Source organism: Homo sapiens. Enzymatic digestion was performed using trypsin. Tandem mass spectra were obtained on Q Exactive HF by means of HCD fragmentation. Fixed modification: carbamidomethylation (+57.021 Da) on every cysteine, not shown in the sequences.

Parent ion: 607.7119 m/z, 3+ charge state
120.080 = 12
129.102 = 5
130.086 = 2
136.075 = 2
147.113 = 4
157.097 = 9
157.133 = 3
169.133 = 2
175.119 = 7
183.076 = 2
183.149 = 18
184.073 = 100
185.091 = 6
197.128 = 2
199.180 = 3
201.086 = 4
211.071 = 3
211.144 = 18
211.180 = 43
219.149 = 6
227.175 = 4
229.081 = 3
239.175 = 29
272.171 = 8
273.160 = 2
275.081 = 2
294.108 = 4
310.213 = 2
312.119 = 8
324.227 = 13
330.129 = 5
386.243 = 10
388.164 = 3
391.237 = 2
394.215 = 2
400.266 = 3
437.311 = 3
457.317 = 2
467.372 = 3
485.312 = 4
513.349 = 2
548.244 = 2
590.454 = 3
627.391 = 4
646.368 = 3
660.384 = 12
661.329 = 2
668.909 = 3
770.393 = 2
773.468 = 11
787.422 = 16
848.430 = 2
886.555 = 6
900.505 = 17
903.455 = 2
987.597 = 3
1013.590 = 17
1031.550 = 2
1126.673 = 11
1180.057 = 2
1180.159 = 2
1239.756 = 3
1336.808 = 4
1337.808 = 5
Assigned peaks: 211.180 a2+; 239.175 b2+; 211.144 PL internal; 183.149 PL-CO internal; 900.505 y7+; 1013.590 y8+; 787.422 y6+; 324.227 PLL internal; 120.080 immonium F; 1126.673 y9+; 386.243 b3+; 272.171 y2+; 175.119 y1+; 1337.808 y11+ isotope; 227.175 LL internal; 1336.808 y11+; 485.312 b4+; 627.391 y5+; 1239.756 y10+; 388.164 LCN internal; 199.180 LL-CO internal; 437.311 PLLL internal; 400.266 y3+; 668.909 y11++; 513.349 y4+; 197.128 VP internal; 394.215 y6++; 310.213 VPL internal; 169.133 VP-CO internal; 770.393 y6-NH3+; 457.317 a4+; 275.081 CN internal
Leading candidate: [Delta:H(2)C(2)]-LVFVPLLLLCNIKPR
How sure: 0.85
Calculated monoisotopic mass: 1820.1110 Da; Precursor mass error: +1.6 ppm; From protein: Equilibrative nucleoside transporter 1 (SLC29A1, Q99808); Protein positions: 369-383; Neutral mass: 1820.114 Da